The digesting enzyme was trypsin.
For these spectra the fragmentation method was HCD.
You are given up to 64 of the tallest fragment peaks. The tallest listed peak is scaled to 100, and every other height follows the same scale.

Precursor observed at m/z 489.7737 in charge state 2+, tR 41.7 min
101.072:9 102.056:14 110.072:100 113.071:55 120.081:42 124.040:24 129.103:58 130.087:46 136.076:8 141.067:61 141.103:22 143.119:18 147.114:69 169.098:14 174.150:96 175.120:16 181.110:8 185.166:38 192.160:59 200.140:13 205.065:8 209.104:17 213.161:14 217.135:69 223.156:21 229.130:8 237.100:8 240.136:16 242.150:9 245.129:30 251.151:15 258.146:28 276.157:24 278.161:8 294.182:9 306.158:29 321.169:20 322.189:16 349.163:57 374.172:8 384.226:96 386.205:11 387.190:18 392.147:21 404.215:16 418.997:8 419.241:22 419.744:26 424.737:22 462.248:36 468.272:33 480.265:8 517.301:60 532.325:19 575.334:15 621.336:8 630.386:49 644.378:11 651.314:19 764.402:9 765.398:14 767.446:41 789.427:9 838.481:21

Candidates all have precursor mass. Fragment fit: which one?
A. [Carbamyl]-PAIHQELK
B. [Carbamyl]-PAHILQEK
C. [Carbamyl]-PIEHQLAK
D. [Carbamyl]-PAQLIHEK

B
Looking at matched b and y ions, we get 8 for A, 13 for B, 4 for C and 7 for D.

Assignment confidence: 99%
Matched peaks: 147.114 [y1]; 276.157 [y2]; 404.215 [y3]; 517.301 [y4]; 630.386 [y5]; 767.446 [y6]; 384.226 [y6^2+]; 838.481 [y7]; 419.744 [y7^2+]; 141.067 [b1]; 349.163 [b3]; 462.248 [b4]; 575.334 [b5]; 129.103 [y1-H2O]; 130.087 [y1-NH3]; 258.146 [y2-H2O]; 386.205 [y3-H2O]; 387.190 [y3-NH3]; 113.071 [a1]; 321.169 [a3]; 181.110 [internal AH-CO]; 209.104 [internal AH]; 223.156 [internal HI-CO]; 242.150 [internal LQ]; 251.151 [internal HI]; 322.189 [internal AHI]; 101.072 [imm. Q]; 102.056 [imm. E]; 110.072 [imm. H]